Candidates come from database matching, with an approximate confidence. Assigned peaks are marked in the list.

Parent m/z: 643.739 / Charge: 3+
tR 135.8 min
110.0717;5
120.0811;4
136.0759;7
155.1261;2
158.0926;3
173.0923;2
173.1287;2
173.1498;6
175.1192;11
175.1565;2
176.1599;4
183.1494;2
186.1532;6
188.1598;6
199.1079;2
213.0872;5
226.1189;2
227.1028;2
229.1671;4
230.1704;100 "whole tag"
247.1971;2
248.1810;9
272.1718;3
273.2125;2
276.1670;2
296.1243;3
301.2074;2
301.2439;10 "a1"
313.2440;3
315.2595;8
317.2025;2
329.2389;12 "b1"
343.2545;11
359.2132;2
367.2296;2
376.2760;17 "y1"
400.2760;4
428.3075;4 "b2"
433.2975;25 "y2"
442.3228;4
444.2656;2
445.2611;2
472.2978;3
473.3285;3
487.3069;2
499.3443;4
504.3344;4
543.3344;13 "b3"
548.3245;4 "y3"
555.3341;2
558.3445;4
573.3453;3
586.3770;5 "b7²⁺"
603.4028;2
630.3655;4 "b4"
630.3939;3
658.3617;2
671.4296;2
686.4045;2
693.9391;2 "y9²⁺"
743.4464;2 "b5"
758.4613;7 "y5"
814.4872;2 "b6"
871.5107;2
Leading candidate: (tmt)-VVN(deam)SLAK(tmt)PIDGK(tmt) [99%]
Formula: C79[13C]12H156N17[15N]3O24 | Explained intensity: 54% | Bonds covered: 10 of 11 | Protein: ATP synthase subunit alpha, chloroplastic (atpA, Q4G397) | Protein positions: 108-119 | Organism: Emiliania huxleyi

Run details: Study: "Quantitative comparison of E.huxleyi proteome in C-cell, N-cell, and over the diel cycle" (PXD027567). Source organism: Emiliania huxleyi. Cells sonicated in SDS buffer, FASP/on-filter tryptic digest, TMT labelling, C18 desalting; nanoLC (EASY-nLC 1000, C18, 4 h gradient) on Q Exactive HF. The sample was digested using trypsin. Spectra from Q Exactive HF, fragmentation method HCD.